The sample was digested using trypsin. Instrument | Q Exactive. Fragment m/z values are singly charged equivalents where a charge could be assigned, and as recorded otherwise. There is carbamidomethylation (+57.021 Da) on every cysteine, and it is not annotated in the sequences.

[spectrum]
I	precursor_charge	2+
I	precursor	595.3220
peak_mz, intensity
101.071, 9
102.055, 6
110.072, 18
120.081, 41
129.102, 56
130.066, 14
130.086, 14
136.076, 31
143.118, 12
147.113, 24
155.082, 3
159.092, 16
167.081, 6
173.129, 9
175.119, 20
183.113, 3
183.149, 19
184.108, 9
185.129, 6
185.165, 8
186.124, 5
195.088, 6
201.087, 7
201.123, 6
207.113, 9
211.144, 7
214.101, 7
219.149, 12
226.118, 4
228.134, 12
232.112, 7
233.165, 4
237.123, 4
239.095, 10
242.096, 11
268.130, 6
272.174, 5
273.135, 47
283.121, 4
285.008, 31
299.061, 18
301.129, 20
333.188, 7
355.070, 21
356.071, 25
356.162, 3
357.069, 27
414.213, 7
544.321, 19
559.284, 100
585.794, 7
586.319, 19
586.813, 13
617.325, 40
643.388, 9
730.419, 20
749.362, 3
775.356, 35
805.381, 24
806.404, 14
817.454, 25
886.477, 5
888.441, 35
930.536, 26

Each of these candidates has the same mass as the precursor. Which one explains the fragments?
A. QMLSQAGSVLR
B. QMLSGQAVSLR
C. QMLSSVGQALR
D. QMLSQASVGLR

C.

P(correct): 99%
Annotated peaks: 930.54 y9, 817.45 y8, 730.42 y7, 175.12 y1, 586.32 prec-H2O^2+, 544.32 y5, 586.81 prec-NH3^2+, 242.10 b2-H2O, 101.07 a1, 643.39 y6, 232.11 a2, 356.16 b3-NH3